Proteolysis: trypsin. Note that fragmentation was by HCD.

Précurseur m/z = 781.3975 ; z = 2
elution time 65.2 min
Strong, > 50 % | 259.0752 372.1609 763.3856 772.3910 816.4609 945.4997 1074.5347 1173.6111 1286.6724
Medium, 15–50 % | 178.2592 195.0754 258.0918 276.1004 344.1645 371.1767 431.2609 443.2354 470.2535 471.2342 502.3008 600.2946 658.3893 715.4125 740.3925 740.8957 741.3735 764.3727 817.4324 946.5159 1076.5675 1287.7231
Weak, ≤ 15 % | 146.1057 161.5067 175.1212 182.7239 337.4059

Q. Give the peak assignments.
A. y4 431.2609, y5 502.3008, y7 658.3893, y8 715.4125, y9 816.4609, y10 945.4997, y11 1074.5347, y12 1173.6111, y13 1286.6724, b2 276.1004, b2-H2O 258.0918, b2-NH3 259.0752, b3-H2O 371.1767, b3-NH3 372.1609, b4-NH3 471.2342, prec-H2O^2 772.3910

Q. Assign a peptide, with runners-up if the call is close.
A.
* QM(ox)IVEETGGVAGQVK (very high, 99%)

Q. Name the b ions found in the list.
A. b2.